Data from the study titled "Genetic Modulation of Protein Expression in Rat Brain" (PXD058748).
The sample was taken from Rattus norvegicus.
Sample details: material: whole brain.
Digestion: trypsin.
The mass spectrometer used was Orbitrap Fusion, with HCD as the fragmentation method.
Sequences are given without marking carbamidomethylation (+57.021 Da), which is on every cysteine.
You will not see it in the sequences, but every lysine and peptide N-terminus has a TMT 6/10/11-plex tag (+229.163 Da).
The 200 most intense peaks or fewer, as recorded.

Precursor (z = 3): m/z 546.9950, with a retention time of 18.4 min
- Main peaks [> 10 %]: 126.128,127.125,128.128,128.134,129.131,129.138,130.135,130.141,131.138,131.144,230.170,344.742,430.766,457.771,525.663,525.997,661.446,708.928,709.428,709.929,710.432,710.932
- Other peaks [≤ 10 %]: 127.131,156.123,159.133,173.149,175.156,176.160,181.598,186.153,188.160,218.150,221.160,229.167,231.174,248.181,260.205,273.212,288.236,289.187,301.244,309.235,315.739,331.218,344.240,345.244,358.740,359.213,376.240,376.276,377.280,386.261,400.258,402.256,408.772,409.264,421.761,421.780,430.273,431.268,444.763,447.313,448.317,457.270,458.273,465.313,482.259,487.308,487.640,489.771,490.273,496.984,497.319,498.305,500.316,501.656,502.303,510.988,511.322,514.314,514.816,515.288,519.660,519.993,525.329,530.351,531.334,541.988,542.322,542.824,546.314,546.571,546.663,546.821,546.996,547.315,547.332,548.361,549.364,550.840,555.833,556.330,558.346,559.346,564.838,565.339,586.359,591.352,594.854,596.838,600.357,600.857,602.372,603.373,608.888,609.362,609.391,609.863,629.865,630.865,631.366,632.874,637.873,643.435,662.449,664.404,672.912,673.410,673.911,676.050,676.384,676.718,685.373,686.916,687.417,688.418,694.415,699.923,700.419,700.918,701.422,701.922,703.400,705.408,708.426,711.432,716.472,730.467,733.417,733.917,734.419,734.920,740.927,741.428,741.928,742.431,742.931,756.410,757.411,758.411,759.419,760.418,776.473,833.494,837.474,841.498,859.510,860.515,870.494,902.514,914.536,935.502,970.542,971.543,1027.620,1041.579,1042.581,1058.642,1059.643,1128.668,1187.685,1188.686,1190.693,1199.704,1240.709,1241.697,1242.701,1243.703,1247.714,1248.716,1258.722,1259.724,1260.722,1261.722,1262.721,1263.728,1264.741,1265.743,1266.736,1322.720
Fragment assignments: 376.276 y1, 447.313 y2, 661.446 y4, 776.473 y5, 359.213 b1, 716.472 b2, 358.740 b2²⁺, 489.771 b4²⁺, 596.838 b6²⁺, 530.351 y3-H2O, 531.334 y3-NH3, 643.435 y4-H2O, 859.510 y6-CH4SO, 914.536 b4-CH4SO, 1027.620 b5-CH4SO, 1128.668 b6-CH4SO, 1199.704 b7-CH4SO, 331.218 a1, 525.663 precursor-CH4SO³⁺, 546.996 precursor³⁺, 230.170 tag ion, 126.128 tag reporter, 127.125 tag reporter, 127.131 tag reporter, 128.128 tag reporter, 128.134 tag reporter, 129.131 tag reporter, 129.138 tag reporter, 130.135 tag reporter, 130.141 tag reporter, 131.138 tag reporter, 131.144 tag reporter, 231.174 tag ion iso1, 377.280 y1 iso1, 448.317 y2 iso1, 490.273 b4²⁺ iso1, 525.997 precursor-CH4SO³⁺ iso1, 547.332 precursor³⁺ iso1, 662.449 y4 iso1, 860.515 y6-CH4SO iso1
Proposed sequence: EKM[+15.9949]DLTAK (prob. 90%)
PTMs: oxidation on M3; Monoisotopic mass: 1637.9631 Da; Cleavages seen: 6 of 7; Source protein: Malate dehydrogenase, cytoplasmic (Mdh1, O88989); Species: Rattus norvegicus; Neutral mass: 1637.963 Da